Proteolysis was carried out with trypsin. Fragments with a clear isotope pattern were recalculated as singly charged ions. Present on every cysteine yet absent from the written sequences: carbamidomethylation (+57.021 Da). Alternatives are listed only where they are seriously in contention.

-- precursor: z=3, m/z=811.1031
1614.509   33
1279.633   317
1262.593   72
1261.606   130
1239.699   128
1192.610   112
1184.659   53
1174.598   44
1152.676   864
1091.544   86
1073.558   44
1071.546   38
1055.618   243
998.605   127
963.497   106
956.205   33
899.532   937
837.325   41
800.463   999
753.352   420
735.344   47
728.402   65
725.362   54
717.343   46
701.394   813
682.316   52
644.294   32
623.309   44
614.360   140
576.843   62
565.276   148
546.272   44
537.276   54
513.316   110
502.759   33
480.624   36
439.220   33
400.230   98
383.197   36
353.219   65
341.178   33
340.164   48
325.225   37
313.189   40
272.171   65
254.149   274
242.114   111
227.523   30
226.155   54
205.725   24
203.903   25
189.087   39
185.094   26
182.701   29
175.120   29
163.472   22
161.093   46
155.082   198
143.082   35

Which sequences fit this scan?
- STPTASHAPLTQSPGVVVSTIQPR (firm, 98%)

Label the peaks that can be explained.
800.463 (y7), 899.532 (y8), 1152.676 (y11), 701.394 (y6), 753.352 (b8), 1279.633 (b13), 254.149 (int. PGV), 1055.618 (y10), 155.082 (int. PG), 565.276 (int. PTASHA), 614.360 (y5), 1261.606 (b13-H2O), 1239.699 (y12), 998.605 (y9), 1192.610 (b12), 242.114 (int. SPG), 513.316 (y4), 963.497 (b10), 400.230 (y3), 1262.593 (b13-NH3), 353.219 (int. PGVV), 272.171 (y2), 576.843 (y11++), 725.362 (a8), 682.316 (b7), 735.344 (b8-H2O), 717.343 (b15++), 161.093 (a2), 1174.598 (b12-H2O), 189.087 (b2), 1071.546 (b22-H2O++), 383.197 (y3-NH3), 175.120 (y1), 185.094 (int. SP)

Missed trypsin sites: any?
Count: 0.

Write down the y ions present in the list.
y1, y2, y3, y4, y5, y6, y7, y8, y9, y10, y11 and y12.

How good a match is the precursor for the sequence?
The m/z calculates to 811.1028, so the error is +0.3 ppm.

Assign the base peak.
Peak m/z 800.463 -> y7: the last 7 residues (VSTIQPR), charge 1+.